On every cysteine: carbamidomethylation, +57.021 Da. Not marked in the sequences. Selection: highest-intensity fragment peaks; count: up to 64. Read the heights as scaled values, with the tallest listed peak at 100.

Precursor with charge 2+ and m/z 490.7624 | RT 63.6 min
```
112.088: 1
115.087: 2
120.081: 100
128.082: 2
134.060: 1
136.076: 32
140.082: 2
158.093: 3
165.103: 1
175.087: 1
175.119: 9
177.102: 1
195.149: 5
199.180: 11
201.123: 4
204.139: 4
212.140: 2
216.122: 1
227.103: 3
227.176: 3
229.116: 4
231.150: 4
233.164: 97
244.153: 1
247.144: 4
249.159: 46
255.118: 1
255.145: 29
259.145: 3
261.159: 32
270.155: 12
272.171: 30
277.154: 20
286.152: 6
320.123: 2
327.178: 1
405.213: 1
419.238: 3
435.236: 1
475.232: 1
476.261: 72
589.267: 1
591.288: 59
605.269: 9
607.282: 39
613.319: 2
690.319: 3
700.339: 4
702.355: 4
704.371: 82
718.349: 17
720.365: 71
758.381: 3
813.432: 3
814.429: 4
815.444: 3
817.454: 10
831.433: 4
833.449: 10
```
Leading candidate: FLIDGYPR
Confidence: 99%
Lower-ranked matches: none close
Modified residues: none | Molecular formula: C47H69N11O12 | Precursor error: -2.5 ppm | Matched intensity: 55% | Bond coverage: 6 of 7
Peak labels: imm. F (120.081), a2 (233.164), y6 (720.365), y5 (607.282), b2 (261.159), imm. Y (136.076), y2 (272.171), y2-NH3 (255.145), internal-LI-CO (199.180), y7 (833.449), y1 (175.119), y6-H2O (702.355), internal-ID (229.116), internal-ID-CO (201.123), internal-LI (227.176), y7-H2O (815.444), y1-NH3 (158.093), y5-H2O (589.267), imm. R-NH3 (112.088), y3 (435.236), y4-NH3 (475.232)

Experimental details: Organism(s): Homo sapiens. The peptide ions were fragmented by HCD.